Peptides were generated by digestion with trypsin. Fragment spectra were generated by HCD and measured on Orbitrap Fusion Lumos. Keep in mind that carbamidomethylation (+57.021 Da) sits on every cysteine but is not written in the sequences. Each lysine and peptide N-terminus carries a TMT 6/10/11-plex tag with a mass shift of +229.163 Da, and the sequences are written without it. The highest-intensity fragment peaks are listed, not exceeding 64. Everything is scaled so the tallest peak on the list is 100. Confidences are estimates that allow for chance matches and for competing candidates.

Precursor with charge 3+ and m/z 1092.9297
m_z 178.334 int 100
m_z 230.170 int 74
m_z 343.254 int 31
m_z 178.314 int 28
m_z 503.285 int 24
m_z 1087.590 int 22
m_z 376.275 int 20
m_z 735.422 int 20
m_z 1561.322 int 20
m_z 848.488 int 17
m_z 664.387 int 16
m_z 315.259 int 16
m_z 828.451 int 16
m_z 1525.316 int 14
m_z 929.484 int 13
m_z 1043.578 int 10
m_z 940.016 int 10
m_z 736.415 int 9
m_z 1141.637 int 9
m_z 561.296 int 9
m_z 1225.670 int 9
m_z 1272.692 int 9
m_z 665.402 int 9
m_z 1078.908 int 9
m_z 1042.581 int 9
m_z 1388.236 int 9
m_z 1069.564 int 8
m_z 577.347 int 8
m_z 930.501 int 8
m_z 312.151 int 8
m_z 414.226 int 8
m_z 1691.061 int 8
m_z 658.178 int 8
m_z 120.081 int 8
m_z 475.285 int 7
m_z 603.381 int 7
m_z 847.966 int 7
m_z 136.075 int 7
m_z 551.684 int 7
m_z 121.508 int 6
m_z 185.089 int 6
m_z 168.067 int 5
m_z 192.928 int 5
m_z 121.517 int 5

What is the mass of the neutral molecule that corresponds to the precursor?
M = (m/z − 1.00728) × 3 = 3275.767 Da.

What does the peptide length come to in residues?
Length: 23 residues.

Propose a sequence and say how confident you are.
ICPVETLVEEAIQCAEKIASNSK (0.99)

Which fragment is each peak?
230.17 is tag ion, 343.25 is b1+, 503.29 is b2+, 376.28 is y1+, 735.42 is y5+, 848.49 is y6+, 664.39 is y4+, 315.26 is a1+, 828.45 is b5+, 929.48 is b6+, 1043.58 is b7+ isotope, 1141.64 is b8+, 1042.58 is b7+, 577.35 is y3+, 475.29 is a2+, 603.38 is y7++

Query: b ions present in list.
b1, b2, b5, b6, b7 and b8.

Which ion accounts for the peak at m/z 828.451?
The signal at m/z 828.451 corresponds to b5+, namely the first 5 residues (ICPVE), charge 1+.

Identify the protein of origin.
Enoyl-CoA hydratase, mitochondrial (ECHS1, P30084), residues 212 to 234.